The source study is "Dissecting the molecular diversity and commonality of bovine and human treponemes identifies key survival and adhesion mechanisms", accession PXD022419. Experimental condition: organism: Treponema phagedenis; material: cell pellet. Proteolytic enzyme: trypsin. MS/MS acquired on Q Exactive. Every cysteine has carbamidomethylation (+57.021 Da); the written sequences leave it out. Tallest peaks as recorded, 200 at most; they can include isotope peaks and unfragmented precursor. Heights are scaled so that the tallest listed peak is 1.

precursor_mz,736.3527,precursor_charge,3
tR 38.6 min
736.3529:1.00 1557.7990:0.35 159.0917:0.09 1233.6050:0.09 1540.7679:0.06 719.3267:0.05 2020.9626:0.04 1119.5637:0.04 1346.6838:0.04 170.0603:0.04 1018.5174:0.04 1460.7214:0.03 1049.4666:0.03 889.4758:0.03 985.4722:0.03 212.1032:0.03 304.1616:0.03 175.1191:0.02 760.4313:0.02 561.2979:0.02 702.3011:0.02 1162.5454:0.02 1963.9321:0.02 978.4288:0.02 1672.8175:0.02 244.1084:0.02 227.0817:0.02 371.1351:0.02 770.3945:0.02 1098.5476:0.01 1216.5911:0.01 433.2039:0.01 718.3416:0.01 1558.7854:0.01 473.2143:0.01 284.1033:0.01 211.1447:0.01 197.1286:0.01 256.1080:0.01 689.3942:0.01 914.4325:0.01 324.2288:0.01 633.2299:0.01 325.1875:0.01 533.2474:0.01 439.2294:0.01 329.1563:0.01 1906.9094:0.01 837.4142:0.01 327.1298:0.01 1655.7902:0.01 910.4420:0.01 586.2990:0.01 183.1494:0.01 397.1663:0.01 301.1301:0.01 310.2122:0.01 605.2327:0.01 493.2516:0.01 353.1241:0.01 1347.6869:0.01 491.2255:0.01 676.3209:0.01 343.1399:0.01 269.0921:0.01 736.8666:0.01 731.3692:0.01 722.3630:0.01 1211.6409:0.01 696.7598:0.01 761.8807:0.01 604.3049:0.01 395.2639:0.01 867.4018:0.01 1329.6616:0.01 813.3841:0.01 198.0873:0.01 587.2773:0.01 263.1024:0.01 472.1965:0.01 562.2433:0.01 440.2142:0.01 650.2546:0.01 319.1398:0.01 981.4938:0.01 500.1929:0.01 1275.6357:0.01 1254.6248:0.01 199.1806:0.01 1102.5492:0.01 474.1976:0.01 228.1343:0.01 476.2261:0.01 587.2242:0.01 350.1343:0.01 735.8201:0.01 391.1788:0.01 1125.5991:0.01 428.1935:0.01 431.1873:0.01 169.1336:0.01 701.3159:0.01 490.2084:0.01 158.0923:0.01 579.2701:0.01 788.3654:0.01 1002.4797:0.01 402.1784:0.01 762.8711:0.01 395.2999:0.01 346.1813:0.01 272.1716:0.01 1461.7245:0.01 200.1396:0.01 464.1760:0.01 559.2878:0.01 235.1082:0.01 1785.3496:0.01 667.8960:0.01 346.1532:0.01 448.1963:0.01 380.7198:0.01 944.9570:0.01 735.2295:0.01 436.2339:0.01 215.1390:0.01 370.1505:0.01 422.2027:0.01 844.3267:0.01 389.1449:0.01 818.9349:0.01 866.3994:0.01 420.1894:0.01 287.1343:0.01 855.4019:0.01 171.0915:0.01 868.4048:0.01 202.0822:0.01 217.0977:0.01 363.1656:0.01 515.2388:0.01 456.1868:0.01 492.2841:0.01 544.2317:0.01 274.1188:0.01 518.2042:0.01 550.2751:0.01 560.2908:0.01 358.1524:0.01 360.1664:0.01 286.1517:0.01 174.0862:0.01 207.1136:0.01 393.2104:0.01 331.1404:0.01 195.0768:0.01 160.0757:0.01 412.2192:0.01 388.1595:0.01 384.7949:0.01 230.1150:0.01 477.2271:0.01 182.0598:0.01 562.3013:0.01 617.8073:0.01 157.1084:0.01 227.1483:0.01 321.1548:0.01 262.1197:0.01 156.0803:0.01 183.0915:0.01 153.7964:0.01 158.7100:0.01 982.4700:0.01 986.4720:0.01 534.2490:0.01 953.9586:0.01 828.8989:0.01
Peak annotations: 175.1191 [y1], 304.1616 [y2], 433.2039 [y3], 561.2979 [y4], 689.3942 [y5], 760.4313 [y6], 380.7198 [y6 2+], 889.4758 [y7], 1018.5174 [y8], 1119.5637 [y9], 1233.6050 [y10], 1346.6838 [y11], 1460.7214 [y12], 1557.7990 [y13], 1672.8175 [y14], 910.4420 [y15 2+], 1906.9094 [y16], 953.9586 [y16 2+], 1963.9321 [y17], 982.4700 [y17 2+], 2020.9626 [y18], 244.1084 [b2], 301.1301 [b3], 388.1595 [b4], 650.2546 [b6], 157.1084 [y1-H2O], 158.0923 [y1-NH3], 286.1517 [y2-H2O], 287.1343 [y2-NH3], 436.2339 [y7-H2O 2+], 1102.5492 [y9-NH3], 1216.5911 [y10-NH3], 1329.6616 [y11-NH3], 722.3630 [y12-NH3 2+], 1540.7679 [y13-NH3], 770.3945 [y13-H2O 2+], 1655.7902 [y14-NH3], 944.9570 [y16-H2O 2+], 1002.4797 [y18-NH3 2+], 370.1505 [b4-H2O], 844.3267 [b8-NH3], 360.1664 [a4], 736.3529 [p 3+], 200.1396 [int AK], 202.0822 [int GGS], 207.1136 [int SF-CO], 212.1032 [int PN], 217.0977 [int SF-H2O], 228.1343 [int NL], 235.1082 [int SF], 263.1024 [int FD], 325.1875 [int PNL], 327.1298 [int DPN], 350.1343 [int SFD], 439.2294 [int PNLN], 440.2142 [int DPNL], 474.1976 [int FDPN], 159.0917 [immonium W], 562.3013 [y4 13C], 1347.6869 [y11 13C], 1461.7245 [y12 13C]
ID: WGGSFDPNLNTEEAKKEER
Estimated confidence: 99%
Modifications: none
Formula: C95H143N27O34
Calculated monoisotopic mass: 2206.0291 Da
Matched intensity: 76%
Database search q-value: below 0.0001
Residues the ladder does not order: none